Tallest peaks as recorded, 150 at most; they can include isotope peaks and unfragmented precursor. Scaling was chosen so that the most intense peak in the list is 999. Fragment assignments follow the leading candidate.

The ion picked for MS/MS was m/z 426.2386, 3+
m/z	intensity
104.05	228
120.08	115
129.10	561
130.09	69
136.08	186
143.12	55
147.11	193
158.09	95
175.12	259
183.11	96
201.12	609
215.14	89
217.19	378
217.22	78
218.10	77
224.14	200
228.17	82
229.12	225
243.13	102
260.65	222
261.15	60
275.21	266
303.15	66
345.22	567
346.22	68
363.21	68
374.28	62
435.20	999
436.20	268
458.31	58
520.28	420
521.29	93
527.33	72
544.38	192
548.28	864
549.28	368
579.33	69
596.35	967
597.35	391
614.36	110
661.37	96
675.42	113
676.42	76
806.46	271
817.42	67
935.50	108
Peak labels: 147.11 -> y1; 275.21 -> y2; 374.28 -> y3; 544.38 -> y5; 675.42 -> y6; 806.46 -> y7; 935.50 -> y8; 229.12 -> b2; 129.10 -> y1-H2O; 130.09 -> y1-NH3; 201.12 -> a2; 104.05 -> imm(M); 676.42 -> y6 iso1
Likeliest peptide: LDLEMMGLVKK, probability 0.99
Elemental formula: C56H101N13O16S2 | Precursor mass error: +0.7 ppm | Cleavages seen: 8 of 10 | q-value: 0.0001 | Species: Streptococcus mutans | Measured neutral mass: 1275.694 Da | Order not fixed by the main ion series: L1-D2, G7-L8

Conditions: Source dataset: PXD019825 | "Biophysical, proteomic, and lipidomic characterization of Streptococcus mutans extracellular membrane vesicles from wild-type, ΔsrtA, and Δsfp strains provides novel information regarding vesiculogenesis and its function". The sample derives from Streptococcus mutans serotype C. Bligh and Dyer protein extraction, trypsin/Lys-C digestion, nanoLC on C18 with a 260 min gradient, Q Exactive HF Orbitrap, label-free, data-dependent acquisition. The protease used was trypsin. MS used: Q Exactive HF.